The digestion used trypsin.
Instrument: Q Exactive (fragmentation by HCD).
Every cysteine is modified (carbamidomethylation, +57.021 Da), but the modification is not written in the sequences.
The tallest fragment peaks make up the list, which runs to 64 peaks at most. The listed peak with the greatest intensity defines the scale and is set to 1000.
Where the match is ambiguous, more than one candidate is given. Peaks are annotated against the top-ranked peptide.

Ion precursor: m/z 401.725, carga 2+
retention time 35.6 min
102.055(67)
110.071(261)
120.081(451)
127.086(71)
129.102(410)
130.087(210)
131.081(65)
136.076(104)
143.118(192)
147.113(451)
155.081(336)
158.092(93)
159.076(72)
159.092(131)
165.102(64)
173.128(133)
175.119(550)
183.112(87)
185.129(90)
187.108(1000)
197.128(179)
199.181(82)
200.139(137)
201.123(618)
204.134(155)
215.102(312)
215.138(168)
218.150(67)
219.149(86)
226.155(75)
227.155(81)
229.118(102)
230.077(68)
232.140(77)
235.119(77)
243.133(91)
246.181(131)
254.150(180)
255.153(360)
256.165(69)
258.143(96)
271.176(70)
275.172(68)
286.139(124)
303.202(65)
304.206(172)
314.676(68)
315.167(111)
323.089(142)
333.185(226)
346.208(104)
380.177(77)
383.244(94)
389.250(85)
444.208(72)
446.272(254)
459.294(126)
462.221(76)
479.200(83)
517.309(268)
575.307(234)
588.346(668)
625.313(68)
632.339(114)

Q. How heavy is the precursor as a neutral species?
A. 801.435 Da, from (m/z − 1.00728) × 2.

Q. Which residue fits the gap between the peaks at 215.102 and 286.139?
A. Difference 71.037, in line with alanine (A) (residue mass 71.037).

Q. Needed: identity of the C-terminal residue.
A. R (arginine).

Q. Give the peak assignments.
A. y1 +R = 175.119; y3 +AS = 333.185; y4 +L = 446.272; y5 +A = 517.309; y6 +A = 588.346; b2 +DV = 215.102; b3 +A = 286.139; y1-NH3 = 158.092; a2 = 187.108; a3 = 258.143; int. AAL = 256.165

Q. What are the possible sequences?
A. DVAALASR, probability 98%